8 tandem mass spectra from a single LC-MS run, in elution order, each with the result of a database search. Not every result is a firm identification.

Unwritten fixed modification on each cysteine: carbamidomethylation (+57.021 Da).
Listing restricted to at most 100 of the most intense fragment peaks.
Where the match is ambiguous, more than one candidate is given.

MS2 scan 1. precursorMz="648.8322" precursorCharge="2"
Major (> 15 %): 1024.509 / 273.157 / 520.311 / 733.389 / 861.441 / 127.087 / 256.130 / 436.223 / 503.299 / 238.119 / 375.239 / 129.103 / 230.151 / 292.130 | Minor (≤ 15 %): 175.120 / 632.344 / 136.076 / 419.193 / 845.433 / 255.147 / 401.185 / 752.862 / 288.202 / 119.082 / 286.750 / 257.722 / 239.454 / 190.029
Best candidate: (+43.01)-TKYQTEQSLR (high, 99%)
Ions assigned: immonium Y at 136.08 | y1 at 175.12 | b2-H2O at 255.15 | b2-NH3 at 256.13 | b2 at 273.16 | y2 at 288.20 | int YQ at 292.13 | y3 at 375.24 | b3-NH3 at 419.19 | b3 at 436.22 | y4 at 503.30 | y5 at 632.34 | y6 at 733.39 | y7 at 861.44 | y8 at 1024.51

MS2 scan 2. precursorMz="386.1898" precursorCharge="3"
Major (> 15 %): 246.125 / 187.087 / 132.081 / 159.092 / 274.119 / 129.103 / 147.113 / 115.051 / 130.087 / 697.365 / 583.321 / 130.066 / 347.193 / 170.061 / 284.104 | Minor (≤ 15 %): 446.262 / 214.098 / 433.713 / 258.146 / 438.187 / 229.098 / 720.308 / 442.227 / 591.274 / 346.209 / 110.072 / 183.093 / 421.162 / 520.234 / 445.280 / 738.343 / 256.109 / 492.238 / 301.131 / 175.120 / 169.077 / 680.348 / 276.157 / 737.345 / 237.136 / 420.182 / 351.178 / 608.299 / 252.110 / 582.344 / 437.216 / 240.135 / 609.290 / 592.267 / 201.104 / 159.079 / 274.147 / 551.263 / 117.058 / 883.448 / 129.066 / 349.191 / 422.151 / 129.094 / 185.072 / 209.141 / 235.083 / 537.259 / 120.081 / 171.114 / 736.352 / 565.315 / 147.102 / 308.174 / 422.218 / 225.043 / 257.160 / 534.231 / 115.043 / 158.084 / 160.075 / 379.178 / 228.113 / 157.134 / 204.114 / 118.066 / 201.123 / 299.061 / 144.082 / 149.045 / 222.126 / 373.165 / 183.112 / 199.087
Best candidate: SWWNHVAQ(+0.98)K (high, 99%)
Ions assigned: immonium H at 110.07 | y1-H2O at 129.10 | y1-NH3 at 130.09 | y1 at 147.11 | immonium W at 159.09 | int VA at 171.11 | int HV-CO at 209.14 | int HV at 237.14 | a2 at 246.13 | int NH at 252.11 | b2-H2O at 256.11 | y2-H2O at 258.15 | b2 at 274.12 | y2 at 276.16 | int WN at 301.13 | int HVA at 308.17 | y3 at 347.19 | int NHV at 351.18 | int WW at 373.17 | int NHVA at 422.22 | y7-NH3++ at 433.71 | int HVAQ(+0.98) at 437.22 | int WNH at 438.19 | y7++ at 442.23 | y4 at 446.26 | int WNHV at 537.26 | y5 at 583.32 | y6 at 697.37 | y7 at 883.45

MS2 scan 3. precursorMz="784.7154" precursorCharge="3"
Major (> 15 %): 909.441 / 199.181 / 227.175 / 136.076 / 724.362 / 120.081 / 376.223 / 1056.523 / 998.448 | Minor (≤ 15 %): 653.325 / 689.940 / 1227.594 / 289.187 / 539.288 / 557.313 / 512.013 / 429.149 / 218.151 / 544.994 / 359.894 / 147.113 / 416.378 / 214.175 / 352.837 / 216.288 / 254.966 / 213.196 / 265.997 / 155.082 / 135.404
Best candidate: IIMTSSASGIYGNFGQANYSAAK at M+1 (fairly high, 85%); alternatively IIMTSSASGIYGN(+0.98)FGQANYSAAK (very low, 5%)
Ions assigned (first sequence): immonium F at 120.08 | immonium Y at 136.08 | y1 at 147.11 | a2 at 199.18 | y2 at 218.15 | b2 at 227.18 | y3 at 289.19 | y4 at 376.22 | y5 at 539.29 | y6 at 653.33 | y7 at 724.36 | y9 at 909.44 | y10 at 1056.52 | y12 at 1227.59

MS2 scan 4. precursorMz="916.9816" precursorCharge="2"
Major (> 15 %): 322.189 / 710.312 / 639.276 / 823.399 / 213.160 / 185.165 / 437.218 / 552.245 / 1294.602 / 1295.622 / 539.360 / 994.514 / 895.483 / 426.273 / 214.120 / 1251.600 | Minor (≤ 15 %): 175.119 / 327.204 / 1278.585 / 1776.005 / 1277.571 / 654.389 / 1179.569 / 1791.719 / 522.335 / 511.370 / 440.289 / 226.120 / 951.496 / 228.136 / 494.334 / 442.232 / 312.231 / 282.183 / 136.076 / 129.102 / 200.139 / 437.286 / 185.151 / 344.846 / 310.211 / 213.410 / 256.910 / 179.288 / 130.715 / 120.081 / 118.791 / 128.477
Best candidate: LVVNIDNAK(+43.01)LASDDFR (high, 99%)
Ions assigned: immonium F at 120.08 | y1 at 175.12 | a2 at 185.17 | int NI-CO at 200.14 | b2 at 213.16 | int VN at 214.12 | int NI at 228.14 | b3 at 312.23 | y2 at 322.19 | int VNI at 327.20 | b4 at 426.27 | y3 at 437.22 | int VNID at 442.23 | b5-NH3 at 522.34 | b5 at 539.36 | y4 at 552.25 | y5 at 639.28 | b6 at 654.39 | y6 at 710.31 | y7 at 823.40 | y8 at 994.51 | y10 at 1179.57 | y11-NH3 at 1277.57 | y11-NH3 iso1 at 1278.59 | y11 at 1294.60

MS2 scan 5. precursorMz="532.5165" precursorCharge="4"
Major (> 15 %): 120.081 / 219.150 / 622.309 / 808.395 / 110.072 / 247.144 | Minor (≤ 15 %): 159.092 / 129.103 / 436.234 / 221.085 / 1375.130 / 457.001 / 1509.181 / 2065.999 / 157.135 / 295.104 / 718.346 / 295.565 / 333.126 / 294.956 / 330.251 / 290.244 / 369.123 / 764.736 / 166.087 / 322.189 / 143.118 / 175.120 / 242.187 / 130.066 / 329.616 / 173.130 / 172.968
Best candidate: FVM(+15.99)GQLKGFSAHWWNFR (fairly high, 90%)
Ions assigned: immonium H at 110.07 | immonium F at 120.08 | immonium W at 159.09 | y1 at 175.12 | a2 at 219.15 | int LK at 242.19 | b2 at 247.14 | y2 at 322.19 | int M(+15.99)GQ at 333.13 | y3 at 436.23 | y4 at 622.31 | y11++ at 718.35 | y5 at 808.40

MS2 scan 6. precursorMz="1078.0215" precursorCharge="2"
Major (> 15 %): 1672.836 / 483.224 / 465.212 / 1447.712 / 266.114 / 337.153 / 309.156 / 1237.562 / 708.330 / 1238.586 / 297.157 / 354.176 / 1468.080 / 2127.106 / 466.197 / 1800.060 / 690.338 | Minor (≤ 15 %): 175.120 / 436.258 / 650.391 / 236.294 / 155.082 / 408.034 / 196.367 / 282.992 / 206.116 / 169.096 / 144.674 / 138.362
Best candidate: EGPAQPGAPLPTFCWEQ(+0.98)IR (low, 60%)
Ions assigned: int GP at 155.08 | y1 at 175.12 | b3-H2O at 266.11 | int PAQ at 297.16 | b4-H2O at 337.15 | int PGAPL at 436.26 | b5-H2O at 465.21 | b5-NH3 at 466.20 | b5 at 483.22 | b8-H2O at 690.34 | b8 at 708.33 | y9 at 1237.56 | y11 at 1447.71 | y14 at 1672.84

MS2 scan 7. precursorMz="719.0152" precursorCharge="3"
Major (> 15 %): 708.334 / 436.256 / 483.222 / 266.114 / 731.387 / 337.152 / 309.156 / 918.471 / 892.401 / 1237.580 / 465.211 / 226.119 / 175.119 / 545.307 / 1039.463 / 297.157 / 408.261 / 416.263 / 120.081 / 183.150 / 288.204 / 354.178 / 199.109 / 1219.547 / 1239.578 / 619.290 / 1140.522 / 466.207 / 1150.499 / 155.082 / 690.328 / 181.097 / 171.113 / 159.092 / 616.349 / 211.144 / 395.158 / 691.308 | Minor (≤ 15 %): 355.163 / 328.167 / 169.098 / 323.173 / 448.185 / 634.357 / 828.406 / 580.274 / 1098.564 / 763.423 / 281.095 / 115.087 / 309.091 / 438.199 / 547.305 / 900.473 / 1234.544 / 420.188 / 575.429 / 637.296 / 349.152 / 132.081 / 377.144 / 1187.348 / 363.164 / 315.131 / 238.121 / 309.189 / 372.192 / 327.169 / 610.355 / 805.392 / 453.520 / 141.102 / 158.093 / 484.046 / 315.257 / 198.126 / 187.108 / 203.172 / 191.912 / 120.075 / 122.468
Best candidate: EGPAQPGAPLPTFCWEQ(+0.98)IR (high, 99%)
Ions assigned: immonium F at 120.08 | int PA-CO at 141.10 | int GP at 155.08 | y1-NH3 at 158.09 | immonium W at 159.09 | int PA at 169.10 | int PT-CO at 171.11 | y1 at 175.12 | int PT-H2O at 181.10 | int PL-CO at 183.15 | int QP-CO at 198.13 | int PT at 199.11 | int PL at 211.14 | int QP at 226.12 | b3-H2O at 266.11 | y2 at 288.20 | int PAQ at 297.16 | int PGAP at 323.17 | a4 at 327.17 | b4-H2O at 337.15 | int GPAQ at 354.18 | b4 at 355.16 | int PGAPL at 436.26 | b5-H2O at 465.21 | b5 at 483.22 | b6 at 580.27 | y9++ at 619.29 | b7 at 637.30 | b8-H2O at 690.33 | b8-NH3 at 691.31 | b8 at 708.33 | b9 at 805.39 | y14-NH3++ at 828.41 | y6 at 892.40 | b10 at 918.47 | y7 at 1039.46 | b12-H2O at 1098.56 | y8 at 1140.52 | y9 at 1237.58

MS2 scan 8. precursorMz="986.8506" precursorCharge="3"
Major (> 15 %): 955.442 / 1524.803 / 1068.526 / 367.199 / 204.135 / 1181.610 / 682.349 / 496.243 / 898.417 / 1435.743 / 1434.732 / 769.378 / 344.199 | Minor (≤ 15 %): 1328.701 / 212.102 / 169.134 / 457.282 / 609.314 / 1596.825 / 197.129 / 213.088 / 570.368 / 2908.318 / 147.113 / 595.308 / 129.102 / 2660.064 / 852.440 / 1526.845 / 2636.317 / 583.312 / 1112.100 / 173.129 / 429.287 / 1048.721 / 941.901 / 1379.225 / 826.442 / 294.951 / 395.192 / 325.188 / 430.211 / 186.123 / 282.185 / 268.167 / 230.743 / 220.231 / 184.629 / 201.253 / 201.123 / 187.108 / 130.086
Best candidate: PNIFHKDPDVTVAPVFLLGESSVEYGK (high, 99%)
Ions assigned: y1-H2O at 129.10 | y1-NH3 at 130.09 | y1 at 147.11 | int PV-CO at 169.13 | int VT-CO at 173.13 | y2-H2O at 186.12 | y2-NH3 at 187.11 | int PV at 197.13 | int VT at 201.12 | y2 at 204.14 | b2 at 212.10 | int DP at 213.09 | int VAP at 268.17 | b3 at 325.19 | int PVF at 344.20 | y3 at 367.20 | int PVFL at 457.28 | y4 at 496.24 | int PVFLL at 570.37 | int PDVTVA at 583.31 | y5 at 595.31 | b5 at 609.31 | y6 at 682.35 | y7 at 769.38 | b7 at 852.44 | y8 at 898.42 | y9 at 955.44 | y10 at 1068.53 | y11 at 1181.61 | b13 at 1434.73 | b13 iso1 at 1435.74 | y14 at 1524.80

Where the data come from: The biological source of the sample is Homo sapiens. Digestion of the proteins employed trypsin. Ion dissociation was performed by HCD.